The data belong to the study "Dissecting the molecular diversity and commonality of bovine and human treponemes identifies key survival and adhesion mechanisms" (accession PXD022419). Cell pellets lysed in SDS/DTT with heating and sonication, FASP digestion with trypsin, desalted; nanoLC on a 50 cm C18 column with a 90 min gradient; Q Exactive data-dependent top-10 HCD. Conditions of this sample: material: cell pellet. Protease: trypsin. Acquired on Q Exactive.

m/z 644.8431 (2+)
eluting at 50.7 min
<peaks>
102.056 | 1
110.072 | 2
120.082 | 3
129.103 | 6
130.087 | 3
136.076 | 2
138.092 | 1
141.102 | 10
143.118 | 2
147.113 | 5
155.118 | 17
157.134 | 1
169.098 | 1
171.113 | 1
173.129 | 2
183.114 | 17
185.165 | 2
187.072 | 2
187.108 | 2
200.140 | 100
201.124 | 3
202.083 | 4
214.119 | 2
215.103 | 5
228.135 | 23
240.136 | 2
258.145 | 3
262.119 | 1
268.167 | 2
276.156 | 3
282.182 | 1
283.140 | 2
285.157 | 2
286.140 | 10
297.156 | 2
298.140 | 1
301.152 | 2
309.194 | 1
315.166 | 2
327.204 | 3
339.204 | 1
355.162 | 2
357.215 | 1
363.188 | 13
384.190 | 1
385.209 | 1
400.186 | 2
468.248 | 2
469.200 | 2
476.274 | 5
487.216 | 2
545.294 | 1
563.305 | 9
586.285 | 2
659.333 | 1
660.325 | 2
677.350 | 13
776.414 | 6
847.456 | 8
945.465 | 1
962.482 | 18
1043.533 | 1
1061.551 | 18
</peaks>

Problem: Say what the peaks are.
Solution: 147.113: y1 +K, 276.156: y2 +E, 363.188: y3 +S, 476.274: y4 +L, 563.305: y5 +S, 677.350: y6 +N, 776.414: y7 +V, 847.456: y8 +A, 962.482: y9 +D, 1061.551: y10 +V, 228.135: b2 +NI, 327.204: b3 +V, 129.103: y1-H2O, 130.087: y1-NH3, 258.145: y2-H2O, 545.294: y5-H2O, 659.333: y6-H2O, 660.325: y6-NH3, 1043.533: y10-H2O, 309.194: b3-H2O, 200.140: a2, 143.118: internal-AV-CO, 171.113: internal-AV, 173.129: internal-SL-CO, 183.114: internal-SL-H2O, 187.072: internal-DA, 187.108: internal-VD-CO, 201.124: internal-SL, 202.083: internal-NS, 214.119: internal-VN, 215.103: internal-VD, 283.140: internal-VNS-H2O, 285.157: internal-AVN, 286.140: internal-VDA, 297.156: internal-NSL-H2O, 301.152: internal-VNS, 315.166: internal-NSL, 385.209: internal-VDAV, 400.186: internal-DAVN, 102.056: imm. E

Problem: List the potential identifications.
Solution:
1. NIVDAVNSLSEK, near certain